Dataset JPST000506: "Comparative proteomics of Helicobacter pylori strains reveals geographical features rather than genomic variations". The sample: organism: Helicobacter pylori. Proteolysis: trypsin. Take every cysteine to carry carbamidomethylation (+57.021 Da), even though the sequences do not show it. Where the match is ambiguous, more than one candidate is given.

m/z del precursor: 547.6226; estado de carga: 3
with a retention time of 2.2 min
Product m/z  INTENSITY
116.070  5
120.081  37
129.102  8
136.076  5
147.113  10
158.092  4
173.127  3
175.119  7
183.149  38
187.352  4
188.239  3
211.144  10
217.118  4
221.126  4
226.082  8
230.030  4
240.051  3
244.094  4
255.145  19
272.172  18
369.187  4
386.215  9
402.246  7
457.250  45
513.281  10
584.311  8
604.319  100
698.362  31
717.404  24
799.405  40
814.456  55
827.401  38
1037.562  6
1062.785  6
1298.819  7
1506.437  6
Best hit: ERLNANEPLFANPR
Estimated probability: 99%
Chemical formula: C71H113N23O22
Calculated mass: 1639.8431 Da
Precursor error: +1.8 ppm
Matched intensity: 86%
Source protein: DNA ligase (ligA, O25336)
Observed mass: 1639.846 Da
Ion assignments:
- 175.119: y1
- 272.172: y2
- 386.215: y3
- 457.250: y4
- 604.319: y5
- 717.404: y6
- 814.456: y7
- 513.281: b4
- 584.311: b5
- 698.362: b6
- 827.401: b7
- 158.092: y1-NH3
- 255.145: y2-NH3
- 369.187: y3-NH3
- 799.405: a7
- 183.149: int. PL-CO
- 211.144: int. PL
- 226.082: int. NE-H2O
- 244.094: int. NE
- 120.081: imm(F)